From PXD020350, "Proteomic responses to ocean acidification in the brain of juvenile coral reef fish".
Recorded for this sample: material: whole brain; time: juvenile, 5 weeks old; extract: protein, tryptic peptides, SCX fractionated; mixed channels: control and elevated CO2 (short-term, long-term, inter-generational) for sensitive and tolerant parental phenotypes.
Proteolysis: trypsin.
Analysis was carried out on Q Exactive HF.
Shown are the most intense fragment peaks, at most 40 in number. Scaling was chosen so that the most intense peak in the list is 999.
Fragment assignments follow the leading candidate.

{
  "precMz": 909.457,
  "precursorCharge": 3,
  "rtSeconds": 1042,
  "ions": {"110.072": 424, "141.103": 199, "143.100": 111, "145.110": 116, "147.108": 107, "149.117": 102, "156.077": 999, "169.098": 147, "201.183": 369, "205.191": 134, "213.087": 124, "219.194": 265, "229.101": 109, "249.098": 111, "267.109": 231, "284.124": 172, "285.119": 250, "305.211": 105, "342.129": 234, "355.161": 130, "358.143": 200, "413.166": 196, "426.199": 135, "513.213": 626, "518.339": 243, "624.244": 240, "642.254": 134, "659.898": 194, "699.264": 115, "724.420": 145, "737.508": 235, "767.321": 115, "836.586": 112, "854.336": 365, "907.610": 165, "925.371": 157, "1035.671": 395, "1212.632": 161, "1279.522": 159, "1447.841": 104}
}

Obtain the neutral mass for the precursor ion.
Multiplying (m/z − 1.00728) by 3 gives a neutral mass of 2725.349 Da.

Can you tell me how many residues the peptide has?
A total of 20 residues.

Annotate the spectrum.
156.077 y1
285.119 y2
513.213 y4
642.254 y5
854.336 y7
925.371 y8
1279.522 y12
737.508 b1
836.586 b2
907.610 b3
1035.671 b4
518.339 b4 2+
659.898 b7 2+
1447.841 b8
724.420 b8 2+
267.109 y2-H2O
624.244 y5-H2O
1212.632 b18-H2O 2+
141.103 PA-CO internal
169.098 PA internal
213.087 PD internal
229.101 PM internal
284.124 PAD internal
342.129 DEP internal
355.161 EPAG internal
358.143 EPM internal
413.166 PADE internal
426.199 PAGEA internal
699.264 PDEPME internal
110.072 H immonium
305.211 tag ion

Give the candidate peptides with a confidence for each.
(+304.21)-K(+304.21)VAQPADEPAGEAPDEPMEH (confidence 99%)

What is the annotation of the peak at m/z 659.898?
The m/z 659.898 peak is b7 2+, meaning the first 7 residues (KVAQPAD), charge 2+.

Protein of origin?
Proteasome subunit alpha type (A0A3Q1EZV2), residues 243 to 262.